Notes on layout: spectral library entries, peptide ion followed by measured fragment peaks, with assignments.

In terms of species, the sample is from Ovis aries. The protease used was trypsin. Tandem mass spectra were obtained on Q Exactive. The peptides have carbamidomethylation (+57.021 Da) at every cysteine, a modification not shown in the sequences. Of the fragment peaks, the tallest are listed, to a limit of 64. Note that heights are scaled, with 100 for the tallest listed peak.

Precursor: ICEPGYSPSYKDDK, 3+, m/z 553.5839
120.081	8	?
129.103	24	y1-H2O
130.087	8	y1-NH3
131.118	11	?
133.043	16	immonium C(cam)
136.076	27	immonium Y
147.113	15	y1
155.082	12	?
171.077	7	?
171.149	8	?
173.129	28	?
175.119	15	?
177.102	7	?
183.113	7	?
183.149	8	?
185.056	14	?
193.097	9	?
200.140	7	?
201.124	9	?
209.091	5	?
211.144	5	?
230.060	12	?
248.069	5	?
257.097	5	?
259.038	5	?
262.086	8	?
262.140	11	y2
274.122	9	b2
276.065	26	?
276.134	6	?
278.154	6	?
290.080	8	?
310.177	6	?
318.147	5	int. PGY
376.194	19	?
405.107	13	?
476.249	5	int. PSYK
489.279	25	?
505.267	5	?
602.366	11	?
668.326	7	y5
682.403	6	?
699.415	100	?
720.338	5	?
730.369	9	?
746.376	5	?
755.357	10	y6
779.416	5	?
787.395	16	?
810.448	9	?
828.460	19	?
834.403	6	y7-H2O
852.410	47	y7
877.422	13	?
882.431	7	?
890.441	6	?
900.441	35	?
908.446	23	?
939.436	17	y8
943.483	6	?
1108.462	7	?
1131.551	6	?
1159.525	12	y10
1256.587	12	y11
Certainty: confident, 99%